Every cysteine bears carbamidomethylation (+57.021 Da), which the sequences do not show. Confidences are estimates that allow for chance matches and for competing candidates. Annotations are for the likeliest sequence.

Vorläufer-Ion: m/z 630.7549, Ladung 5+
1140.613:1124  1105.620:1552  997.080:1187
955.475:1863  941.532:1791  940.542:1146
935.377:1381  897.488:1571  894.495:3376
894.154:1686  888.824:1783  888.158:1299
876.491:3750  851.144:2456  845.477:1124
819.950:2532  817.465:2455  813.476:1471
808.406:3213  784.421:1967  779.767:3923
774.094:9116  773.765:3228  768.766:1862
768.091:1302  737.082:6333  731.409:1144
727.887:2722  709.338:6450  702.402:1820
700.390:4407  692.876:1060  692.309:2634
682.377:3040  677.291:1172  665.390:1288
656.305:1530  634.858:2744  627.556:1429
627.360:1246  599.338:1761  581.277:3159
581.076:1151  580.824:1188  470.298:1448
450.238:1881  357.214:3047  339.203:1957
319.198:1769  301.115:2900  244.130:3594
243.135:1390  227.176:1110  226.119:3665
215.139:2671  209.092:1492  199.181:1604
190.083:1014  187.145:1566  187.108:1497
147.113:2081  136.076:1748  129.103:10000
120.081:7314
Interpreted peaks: Imm-F at 120.081 | y1-H2O at 129.103 | y1 at 147.113 | int(TL-CO) at 187.145 | int(IL-CO) at 199.181 | int(TL) at 215.139 | b2-H2O at 226.119 | int(IL) at 227.176 | int(LE) at 243.135 | b2 at 244.130 | b3-H2O at 339.203 | b3 at 357.214 | b4 at 470.298 | b5 at 599.338 | y16+++ at 627.360 | y10++ at 634.858 | y5 at 656.305 | b6-H2O at 682.377 | b6 at 700.390 | y12++ at 727.887 | y19+++ at 737.082 | y20+++ at 779.767 | b7 at 813.476 | y21+++ at 817.465 | y14++ at 819.950 | y22+++ at 851.144 | y15++ at 876.491 | y23+++ at 894.154 | y23+++ 13C at 894.495 | y7 at 897.488 | y16++ at 940.542 | b8 at 941.532 | y17++ at 997.080 | y9 at 1140.613
Best hit: DKILETLQSELKLALADKDKLKTCTFK, 0.99
Mods: only the fixed ones
Formula: C140H241N35O44S
Calculated mass: 3148.7417 Da
Precursor error: -1.1 ppm
Share of listed intensity explained: 59%
Cleavages seen: 17 of 26
Precursor neutral mass: 3148.738 Da
Order not fixed by the main ion series: D1-K2, S9-E10, A14-L15, A16-D17, D19-K20, L21-K22, T23-F26

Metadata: Proteins were proteolysed with Asp-N. Acquired on Orbitrap Exploris 480 with HCD.